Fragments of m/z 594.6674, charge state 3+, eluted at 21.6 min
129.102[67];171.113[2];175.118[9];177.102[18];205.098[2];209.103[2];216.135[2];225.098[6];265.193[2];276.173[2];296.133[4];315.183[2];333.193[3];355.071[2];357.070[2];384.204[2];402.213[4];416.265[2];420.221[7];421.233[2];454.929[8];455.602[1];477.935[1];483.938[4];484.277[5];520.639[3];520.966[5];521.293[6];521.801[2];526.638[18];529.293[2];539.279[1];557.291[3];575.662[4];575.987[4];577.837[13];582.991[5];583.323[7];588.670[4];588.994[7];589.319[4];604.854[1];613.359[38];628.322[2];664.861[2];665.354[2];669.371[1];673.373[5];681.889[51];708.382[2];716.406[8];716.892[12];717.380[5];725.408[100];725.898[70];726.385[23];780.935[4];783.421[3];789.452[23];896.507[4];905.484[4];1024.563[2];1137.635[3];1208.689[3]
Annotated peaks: y1 +R (175.118) | y3 +QI (416.265) | y8++ (521.293) | y9++ +L (577.837) | y10++ +A (613.359) | y11++ +H (681.889) | y12++ +S (725.408) | y12+++ (483.938) | y13++ +K (789.452) | y13+++ (526.638) | y14+++ +F (575.662) | b2 +GF (205.098) | b3 +K (333.193) | b4 +S (420.221) | b5 +H (557.291) | b6 +A (628.322) | y5-NH3 (669.371) | y6-NH3 (783.421) | y7-NH3 (896.507) | y8-NH3 (1024.563) | y9-NH3 (1137.635) | y10-NH3 (1208.689) | y10-NH3++ (604.854) | y11-NH3++ (673.373) | y12-H2O++ (716.406) | y12-NH3++ (716.892) | y13-NH3++ (780.935) | b3-H2O (315.183) | b4-H2O (402.213) | b5-H2O (539.279) | a2 (177.102) | precursor-H2O+++ (588.670) | precursor-NH3+++ (588.994) | int. HA (209.103) | int. KS (216.135) | int. SH (225.098) | int. FK (276.173) | int. SHA (296.133) | y12+++ isotope (484.277)
Best candidate: GFKSHALQLNNRQIR, 0.99
Modified residues: none | Calculated monoisotopic mass: 1780.9809 Da | Mass error: -0.3 ppm | Matched intensity: 63% | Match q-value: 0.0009 | Observed mass: 1780.980 Da

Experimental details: Derived from Homo sapiens. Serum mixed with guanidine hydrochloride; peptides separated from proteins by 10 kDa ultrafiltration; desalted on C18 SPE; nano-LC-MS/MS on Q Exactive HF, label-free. Sample conditions: material: blood serum; clinical group: healthy; extract: endogenous peptides (below 10 kDa ultrafiltrate, C18 desalted). Protease digestion: not performed. MS/MS acquired on Q Exactive HF.